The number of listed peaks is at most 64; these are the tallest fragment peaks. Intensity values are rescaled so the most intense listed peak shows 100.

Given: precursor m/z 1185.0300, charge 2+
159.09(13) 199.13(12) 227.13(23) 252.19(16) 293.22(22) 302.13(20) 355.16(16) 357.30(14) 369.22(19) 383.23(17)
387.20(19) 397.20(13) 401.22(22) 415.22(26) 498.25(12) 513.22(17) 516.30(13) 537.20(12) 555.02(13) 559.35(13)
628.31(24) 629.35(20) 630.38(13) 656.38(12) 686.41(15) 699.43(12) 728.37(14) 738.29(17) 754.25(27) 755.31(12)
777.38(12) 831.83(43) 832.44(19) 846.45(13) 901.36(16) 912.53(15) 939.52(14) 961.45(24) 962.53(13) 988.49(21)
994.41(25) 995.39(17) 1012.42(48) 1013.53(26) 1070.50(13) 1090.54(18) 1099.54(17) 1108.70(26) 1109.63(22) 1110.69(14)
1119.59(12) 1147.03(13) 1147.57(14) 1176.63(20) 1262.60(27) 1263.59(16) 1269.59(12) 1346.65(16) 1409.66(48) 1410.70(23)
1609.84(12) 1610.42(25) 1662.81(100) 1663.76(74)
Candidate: EDGIYEPGVFYC(+57.02)NTMFEGLK (90%)
Modifications: carbamidomethylation on C12
Calculated monoisotopic mass: 2368.0392 Da
Mass error: +2.6 ppm
Intensity explained: 35%
Bonds covered: 7 of 19
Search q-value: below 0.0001
Protein's organism: Nitrosopumilus maritimus
Order taken from the database: E1-G3, Y5-E6, P7-V9, N13-K20
Ions assigned: 939.52 is y8, 1099.54 is y9, 1262.60 is y10, 1409.66 is y11, 1662.81 is y14, 831.83 is y14++, 302.13 is b3, 415.22 is b4, 227.13 is b2-H2O, 397.20 is b4-H2O, 387.20 is a4, 1263.59 is y10 iso1, 1410.70 is y11 iso1, 1663.76 is y14 iso1

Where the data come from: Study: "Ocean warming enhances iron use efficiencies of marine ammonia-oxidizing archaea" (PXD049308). Sample source (organism): Nitrosopumilus maritimus SCM1. Experimental condition: strain: SCM1; material: whole cells; medium: trace metal clean medium with 1 mM ammonia. Peptides were generated by digestion with trypsin. The mass spectrometer was Orbitrap Fusion. Fragments were measured at unit resolution, so match them within 0.5 m/z.